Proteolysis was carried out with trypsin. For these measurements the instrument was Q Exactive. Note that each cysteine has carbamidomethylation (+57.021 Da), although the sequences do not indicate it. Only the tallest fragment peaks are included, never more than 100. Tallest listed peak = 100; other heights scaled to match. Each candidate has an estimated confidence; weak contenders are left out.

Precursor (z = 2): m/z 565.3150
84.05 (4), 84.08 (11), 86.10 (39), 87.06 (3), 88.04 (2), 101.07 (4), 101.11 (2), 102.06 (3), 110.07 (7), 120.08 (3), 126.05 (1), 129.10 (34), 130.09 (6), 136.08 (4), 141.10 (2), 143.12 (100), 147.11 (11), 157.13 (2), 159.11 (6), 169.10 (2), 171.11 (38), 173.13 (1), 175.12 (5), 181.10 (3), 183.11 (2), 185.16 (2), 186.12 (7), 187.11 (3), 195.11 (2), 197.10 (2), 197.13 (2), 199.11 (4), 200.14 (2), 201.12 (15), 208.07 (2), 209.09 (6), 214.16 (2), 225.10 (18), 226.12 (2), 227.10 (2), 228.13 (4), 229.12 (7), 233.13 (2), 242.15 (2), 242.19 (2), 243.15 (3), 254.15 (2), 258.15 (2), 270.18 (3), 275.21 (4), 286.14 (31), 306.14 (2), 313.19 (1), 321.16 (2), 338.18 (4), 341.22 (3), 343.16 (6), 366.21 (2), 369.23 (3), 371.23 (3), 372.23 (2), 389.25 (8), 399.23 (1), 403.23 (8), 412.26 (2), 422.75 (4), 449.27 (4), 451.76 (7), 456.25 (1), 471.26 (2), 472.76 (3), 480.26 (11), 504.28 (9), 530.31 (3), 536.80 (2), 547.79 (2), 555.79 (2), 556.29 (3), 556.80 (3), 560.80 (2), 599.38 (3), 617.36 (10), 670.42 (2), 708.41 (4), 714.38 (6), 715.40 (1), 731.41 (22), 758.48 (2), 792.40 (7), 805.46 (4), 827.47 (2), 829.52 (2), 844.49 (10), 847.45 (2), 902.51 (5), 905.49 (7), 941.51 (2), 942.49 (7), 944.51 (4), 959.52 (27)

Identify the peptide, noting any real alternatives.
GIDLNLDNKK, probability 0.99

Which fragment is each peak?
mz,ion
84.08,immonium K-NH3
86.10,immonium L/I
87.06,immonium N
88.04,immonium D
101.11,immonium K
129.10,y_1-H2O
130.09,y_1-NH3
143.12,a_2
147.11,y_1
171.11,b_2
200.14,int(LN-CO)
201.12,int(ID-CO)
228.13,int(LN)
229.12,int(ID)
243.15,int(NK)
258.15,a_3
275.21,y_2
286.14,b_3
341.22,int(LNL)
343.16,int(DLN)
366.21,y_6^2
371.23,a_4
372.23,y_3-NH3
389.25,y_3
399.23,b_4
422.75,y_7^2
456.25,int(IDLN)
471.26,int(LDNK)
480.26,y_8^2
504.28,y_4
536.80,y_9^2
556.80,parent-NH3^2
617.36,y_5
714.38,y_6-NH3
731.41,y_6
827.47,y_7-NH3
844.49,y_7
941.51,y_8-H2O
942.49,y_8-NH3
959.52,y_8

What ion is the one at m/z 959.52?
The annotation at m/z 959.52 is y_8, which stands for the last 8 residues (DLNLDNKK), charge 1+.

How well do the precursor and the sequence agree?
A theoretical m/z of 565.3142 puts the error at +1.4 ppm.

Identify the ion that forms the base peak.
The signal at m/z 143.12 corresponds to a_2, namely the first 2 residues (GI), charge 1+, minus CO.

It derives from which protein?
DUF945 family protein (GPY51_03915, A0A6L9JGS7), residues 211 to 220.